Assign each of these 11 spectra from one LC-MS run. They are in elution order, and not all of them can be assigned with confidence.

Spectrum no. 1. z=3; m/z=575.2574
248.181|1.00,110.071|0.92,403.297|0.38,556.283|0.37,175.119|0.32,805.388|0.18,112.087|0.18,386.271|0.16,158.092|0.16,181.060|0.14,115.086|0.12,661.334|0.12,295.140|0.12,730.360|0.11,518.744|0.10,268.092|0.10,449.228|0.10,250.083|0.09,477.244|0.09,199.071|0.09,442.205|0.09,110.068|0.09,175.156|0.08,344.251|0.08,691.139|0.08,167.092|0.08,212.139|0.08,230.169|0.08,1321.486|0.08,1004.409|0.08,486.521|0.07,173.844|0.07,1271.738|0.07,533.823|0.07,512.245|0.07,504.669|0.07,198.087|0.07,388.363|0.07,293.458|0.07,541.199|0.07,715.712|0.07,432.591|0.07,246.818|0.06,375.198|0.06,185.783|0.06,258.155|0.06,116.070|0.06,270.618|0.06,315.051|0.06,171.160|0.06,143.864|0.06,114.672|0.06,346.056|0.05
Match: unidentified

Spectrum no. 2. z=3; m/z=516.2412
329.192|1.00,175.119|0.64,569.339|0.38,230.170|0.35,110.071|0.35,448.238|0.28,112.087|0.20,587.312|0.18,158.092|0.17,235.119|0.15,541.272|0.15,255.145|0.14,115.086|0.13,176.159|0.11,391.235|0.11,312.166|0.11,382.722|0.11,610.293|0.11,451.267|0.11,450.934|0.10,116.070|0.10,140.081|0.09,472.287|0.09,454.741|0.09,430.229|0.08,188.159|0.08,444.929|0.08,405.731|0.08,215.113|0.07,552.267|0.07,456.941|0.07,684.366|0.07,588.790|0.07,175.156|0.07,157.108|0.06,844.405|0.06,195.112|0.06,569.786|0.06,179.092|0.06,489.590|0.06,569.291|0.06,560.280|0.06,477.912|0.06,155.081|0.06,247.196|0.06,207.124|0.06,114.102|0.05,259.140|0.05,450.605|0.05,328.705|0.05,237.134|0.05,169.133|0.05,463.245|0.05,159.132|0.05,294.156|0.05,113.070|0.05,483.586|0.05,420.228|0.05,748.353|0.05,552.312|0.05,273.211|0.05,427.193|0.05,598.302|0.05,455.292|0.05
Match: no peptide assigned

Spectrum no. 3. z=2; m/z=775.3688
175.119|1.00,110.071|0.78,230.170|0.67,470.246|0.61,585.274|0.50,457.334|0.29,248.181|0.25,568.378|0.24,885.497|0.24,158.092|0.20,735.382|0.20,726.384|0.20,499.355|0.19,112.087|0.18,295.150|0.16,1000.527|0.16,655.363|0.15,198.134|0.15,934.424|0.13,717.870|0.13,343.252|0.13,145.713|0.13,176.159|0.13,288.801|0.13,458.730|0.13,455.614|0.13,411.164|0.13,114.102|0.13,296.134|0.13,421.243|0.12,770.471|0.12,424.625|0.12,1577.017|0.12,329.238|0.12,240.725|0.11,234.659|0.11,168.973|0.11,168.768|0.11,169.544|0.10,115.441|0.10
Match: no peptide assigned

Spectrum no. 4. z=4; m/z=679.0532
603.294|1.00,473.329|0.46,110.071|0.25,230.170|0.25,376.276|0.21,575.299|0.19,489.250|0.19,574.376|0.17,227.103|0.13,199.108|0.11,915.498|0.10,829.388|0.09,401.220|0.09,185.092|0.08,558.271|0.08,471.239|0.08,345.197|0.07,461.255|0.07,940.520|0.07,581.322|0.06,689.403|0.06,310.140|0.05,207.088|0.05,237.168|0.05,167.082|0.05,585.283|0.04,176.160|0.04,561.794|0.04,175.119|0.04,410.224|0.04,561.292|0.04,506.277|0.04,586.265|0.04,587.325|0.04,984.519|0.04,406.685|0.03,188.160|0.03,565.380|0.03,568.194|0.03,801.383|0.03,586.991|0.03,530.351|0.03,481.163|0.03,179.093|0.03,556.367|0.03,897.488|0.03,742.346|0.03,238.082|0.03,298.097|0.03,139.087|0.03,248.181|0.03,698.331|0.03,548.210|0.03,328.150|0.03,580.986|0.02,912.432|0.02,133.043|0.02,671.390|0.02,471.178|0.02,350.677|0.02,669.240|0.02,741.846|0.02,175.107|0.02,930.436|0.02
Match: no confident match

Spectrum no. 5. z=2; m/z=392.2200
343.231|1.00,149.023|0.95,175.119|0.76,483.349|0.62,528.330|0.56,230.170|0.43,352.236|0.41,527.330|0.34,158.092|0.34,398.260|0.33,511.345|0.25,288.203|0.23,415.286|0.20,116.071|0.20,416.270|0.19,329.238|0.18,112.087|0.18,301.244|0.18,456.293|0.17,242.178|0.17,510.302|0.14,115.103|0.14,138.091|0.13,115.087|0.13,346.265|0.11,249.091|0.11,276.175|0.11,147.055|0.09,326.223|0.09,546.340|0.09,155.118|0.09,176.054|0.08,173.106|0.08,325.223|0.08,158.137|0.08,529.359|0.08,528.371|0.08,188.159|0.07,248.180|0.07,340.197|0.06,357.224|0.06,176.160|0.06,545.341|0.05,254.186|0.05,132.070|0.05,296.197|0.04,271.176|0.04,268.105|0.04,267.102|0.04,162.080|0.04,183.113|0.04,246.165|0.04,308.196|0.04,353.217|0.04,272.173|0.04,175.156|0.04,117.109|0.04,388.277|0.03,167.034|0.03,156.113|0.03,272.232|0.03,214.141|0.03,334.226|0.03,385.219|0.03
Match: no reliable match

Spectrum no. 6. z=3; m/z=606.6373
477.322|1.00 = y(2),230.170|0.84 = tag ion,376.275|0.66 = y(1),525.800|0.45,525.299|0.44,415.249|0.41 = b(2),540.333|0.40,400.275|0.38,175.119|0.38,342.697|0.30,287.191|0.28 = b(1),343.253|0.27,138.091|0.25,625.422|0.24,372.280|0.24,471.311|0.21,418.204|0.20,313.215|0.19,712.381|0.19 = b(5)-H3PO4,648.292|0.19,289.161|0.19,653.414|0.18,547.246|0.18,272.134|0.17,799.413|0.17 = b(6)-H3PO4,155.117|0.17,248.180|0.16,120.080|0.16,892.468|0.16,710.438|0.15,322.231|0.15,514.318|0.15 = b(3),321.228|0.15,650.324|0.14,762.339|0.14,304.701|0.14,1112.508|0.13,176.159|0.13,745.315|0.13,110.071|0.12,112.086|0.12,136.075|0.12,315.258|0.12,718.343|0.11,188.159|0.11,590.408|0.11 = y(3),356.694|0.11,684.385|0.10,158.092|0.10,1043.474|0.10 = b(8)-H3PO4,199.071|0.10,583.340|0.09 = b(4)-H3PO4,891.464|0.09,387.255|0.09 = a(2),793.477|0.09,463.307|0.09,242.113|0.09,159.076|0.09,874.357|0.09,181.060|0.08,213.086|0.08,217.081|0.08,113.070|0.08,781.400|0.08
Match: (tmt)-GQVS(ph)ESEDSITK(tmt)
Confidence: 98%
Theoretical neutral mass: 1816.8861 Da
Mass error: +2.2 ppm

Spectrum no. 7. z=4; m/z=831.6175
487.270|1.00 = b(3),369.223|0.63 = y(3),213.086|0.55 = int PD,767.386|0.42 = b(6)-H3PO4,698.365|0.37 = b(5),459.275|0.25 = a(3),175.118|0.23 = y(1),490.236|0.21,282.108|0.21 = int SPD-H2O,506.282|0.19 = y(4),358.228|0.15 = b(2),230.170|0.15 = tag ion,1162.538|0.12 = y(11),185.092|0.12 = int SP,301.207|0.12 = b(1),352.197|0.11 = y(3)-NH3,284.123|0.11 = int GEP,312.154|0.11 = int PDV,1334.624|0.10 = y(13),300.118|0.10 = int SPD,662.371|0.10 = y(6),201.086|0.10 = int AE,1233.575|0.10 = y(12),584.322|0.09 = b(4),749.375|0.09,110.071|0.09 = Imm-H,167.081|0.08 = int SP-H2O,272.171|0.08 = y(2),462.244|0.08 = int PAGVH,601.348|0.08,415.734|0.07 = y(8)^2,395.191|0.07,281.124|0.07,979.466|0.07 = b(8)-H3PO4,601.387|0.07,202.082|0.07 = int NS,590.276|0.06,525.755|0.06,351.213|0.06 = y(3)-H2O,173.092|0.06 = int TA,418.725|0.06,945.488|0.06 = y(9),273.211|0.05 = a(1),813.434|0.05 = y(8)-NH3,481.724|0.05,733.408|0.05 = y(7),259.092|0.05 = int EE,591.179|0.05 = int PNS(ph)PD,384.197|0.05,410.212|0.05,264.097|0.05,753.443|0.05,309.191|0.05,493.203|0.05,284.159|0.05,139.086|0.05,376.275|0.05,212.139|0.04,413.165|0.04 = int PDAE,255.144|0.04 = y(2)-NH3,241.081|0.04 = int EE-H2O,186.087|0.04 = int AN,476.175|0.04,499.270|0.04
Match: (tmt)-AGEPNS(ph)PDAEEANSPDVTAGC(cam)DPAGVHPPR
Confidence: 99%
Theoretical neutral mass: 3322.4401 Da
Mass error: +0.2 ppm

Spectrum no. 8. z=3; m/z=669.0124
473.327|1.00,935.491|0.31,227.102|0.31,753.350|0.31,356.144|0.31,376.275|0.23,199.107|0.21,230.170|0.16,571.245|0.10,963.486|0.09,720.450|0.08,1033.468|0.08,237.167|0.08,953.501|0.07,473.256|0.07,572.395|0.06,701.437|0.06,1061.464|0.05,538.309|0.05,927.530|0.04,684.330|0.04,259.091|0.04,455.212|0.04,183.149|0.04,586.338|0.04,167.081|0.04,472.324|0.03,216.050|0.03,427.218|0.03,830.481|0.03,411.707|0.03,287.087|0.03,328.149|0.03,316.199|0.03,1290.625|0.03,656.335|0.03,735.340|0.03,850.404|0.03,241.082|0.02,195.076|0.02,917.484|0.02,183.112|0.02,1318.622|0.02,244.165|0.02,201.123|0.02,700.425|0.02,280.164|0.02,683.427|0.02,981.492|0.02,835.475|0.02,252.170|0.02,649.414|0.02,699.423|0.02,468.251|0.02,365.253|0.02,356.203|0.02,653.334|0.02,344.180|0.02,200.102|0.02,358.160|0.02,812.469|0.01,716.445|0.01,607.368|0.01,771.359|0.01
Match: no peptide assigned

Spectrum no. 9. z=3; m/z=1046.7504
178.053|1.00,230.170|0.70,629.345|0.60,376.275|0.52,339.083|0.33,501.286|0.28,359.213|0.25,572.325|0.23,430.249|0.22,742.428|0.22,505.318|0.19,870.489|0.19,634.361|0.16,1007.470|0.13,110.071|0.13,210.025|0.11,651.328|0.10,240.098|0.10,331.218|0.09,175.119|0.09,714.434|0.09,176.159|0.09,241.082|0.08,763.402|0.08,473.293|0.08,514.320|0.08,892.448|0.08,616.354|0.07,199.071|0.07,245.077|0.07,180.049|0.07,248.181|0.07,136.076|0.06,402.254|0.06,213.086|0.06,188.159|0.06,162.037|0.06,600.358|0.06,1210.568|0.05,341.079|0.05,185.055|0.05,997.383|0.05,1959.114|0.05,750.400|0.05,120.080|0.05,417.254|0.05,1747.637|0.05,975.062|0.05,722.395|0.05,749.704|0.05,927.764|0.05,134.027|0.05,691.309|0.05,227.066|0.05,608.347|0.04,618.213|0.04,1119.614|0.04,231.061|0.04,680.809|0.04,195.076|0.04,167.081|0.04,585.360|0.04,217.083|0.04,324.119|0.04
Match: not identified

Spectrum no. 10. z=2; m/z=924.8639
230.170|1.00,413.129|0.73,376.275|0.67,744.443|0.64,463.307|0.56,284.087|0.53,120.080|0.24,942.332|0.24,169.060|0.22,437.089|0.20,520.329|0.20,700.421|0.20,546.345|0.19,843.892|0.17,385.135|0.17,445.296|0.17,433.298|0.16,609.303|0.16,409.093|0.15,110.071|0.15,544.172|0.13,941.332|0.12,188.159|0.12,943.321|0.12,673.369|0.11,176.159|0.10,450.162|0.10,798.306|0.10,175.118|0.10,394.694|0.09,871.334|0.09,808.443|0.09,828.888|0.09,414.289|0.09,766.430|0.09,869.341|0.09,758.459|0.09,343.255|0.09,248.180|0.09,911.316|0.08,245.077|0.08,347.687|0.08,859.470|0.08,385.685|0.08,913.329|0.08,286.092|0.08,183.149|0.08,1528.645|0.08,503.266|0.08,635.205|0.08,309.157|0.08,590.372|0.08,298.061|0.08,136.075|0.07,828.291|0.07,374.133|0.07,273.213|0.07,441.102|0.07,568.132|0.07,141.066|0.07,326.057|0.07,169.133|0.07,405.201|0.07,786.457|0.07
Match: none found

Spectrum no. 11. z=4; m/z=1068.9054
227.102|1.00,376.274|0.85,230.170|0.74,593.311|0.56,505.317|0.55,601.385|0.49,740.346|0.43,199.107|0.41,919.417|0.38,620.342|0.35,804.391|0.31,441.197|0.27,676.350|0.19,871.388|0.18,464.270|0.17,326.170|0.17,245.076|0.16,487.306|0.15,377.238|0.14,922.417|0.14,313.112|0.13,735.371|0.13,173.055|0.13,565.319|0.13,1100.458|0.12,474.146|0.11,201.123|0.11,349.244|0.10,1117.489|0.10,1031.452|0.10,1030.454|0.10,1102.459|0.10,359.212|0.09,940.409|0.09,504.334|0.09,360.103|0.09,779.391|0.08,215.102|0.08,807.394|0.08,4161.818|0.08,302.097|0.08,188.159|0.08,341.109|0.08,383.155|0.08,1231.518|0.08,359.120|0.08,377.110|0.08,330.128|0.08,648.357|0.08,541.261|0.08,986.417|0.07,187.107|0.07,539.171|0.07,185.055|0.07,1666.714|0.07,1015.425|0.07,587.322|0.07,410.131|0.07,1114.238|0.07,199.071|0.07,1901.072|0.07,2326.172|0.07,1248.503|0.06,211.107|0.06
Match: not identified

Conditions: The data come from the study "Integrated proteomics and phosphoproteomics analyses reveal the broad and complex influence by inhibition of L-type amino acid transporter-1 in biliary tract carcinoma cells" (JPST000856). Organism: Homo sapiens. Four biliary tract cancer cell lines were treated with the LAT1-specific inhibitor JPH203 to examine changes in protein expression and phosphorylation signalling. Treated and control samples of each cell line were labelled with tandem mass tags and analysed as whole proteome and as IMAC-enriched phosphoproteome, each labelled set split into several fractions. Sample conditions: strain: KKU-100; material: biliary tract cancer cells; extract: IMAC phosphopeptide enrichment. Protease: trypsin. Mass spectrometer used: Q Exactive.